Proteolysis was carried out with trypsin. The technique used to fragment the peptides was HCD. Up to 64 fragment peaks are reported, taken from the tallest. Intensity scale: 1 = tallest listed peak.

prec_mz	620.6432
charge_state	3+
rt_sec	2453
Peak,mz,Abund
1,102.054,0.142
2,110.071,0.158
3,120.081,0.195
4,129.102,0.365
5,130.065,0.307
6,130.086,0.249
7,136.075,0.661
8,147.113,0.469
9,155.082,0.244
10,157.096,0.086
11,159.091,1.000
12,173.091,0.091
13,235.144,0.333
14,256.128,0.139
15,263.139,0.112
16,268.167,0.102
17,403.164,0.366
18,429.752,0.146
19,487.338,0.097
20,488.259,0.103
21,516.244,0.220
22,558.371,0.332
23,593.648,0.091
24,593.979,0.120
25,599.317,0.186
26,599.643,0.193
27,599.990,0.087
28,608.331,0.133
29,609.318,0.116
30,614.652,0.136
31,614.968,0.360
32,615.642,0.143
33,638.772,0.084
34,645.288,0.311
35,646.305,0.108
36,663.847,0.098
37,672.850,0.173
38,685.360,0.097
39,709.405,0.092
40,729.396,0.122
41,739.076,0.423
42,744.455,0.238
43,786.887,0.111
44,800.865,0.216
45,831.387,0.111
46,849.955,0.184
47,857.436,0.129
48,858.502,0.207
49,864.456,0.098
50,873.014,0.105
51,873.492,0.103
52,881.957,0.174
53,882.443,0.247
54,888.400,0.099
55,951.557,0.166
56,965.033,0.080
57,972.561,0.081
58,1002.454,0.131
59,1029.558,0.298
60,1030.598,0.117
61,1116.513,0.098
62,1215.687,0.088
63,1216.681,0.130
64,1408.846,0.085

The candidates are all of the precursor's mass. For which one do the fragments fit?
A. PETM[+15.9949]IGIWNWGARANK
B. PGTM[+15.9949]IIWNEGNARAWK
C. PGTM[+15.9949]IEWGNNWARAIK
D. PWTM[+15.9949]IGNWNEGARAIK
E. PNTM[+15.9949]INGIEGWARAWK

Answer: C
Totals of matched b and y ions: 3 for A, 7 for B, 19 for C, 6 for D and 1 for E.

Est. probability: 99%
Identified fragments:
147.113,y1
487.338,y4
558.371,y5
744.455,y6
858.502,y7
429.752,y7++
1029.558,y9
608.331,y10++
672.850,y11++
729.396,y12++
155.082,b2
256.128,b3
403.164,b4
516.244,b5
645.288,b6
831.387,b7
888.400,b8
1002.454,b9
800.865,b14++
129.102,y1-H2O
130.086,y1-NH3
663.847,y11-H2O++
599.317,parent-CH4SO+++
614.652,parent-H2O+++
614.968,parent-NH3+++
102.054,E immonium
159.091,W immonium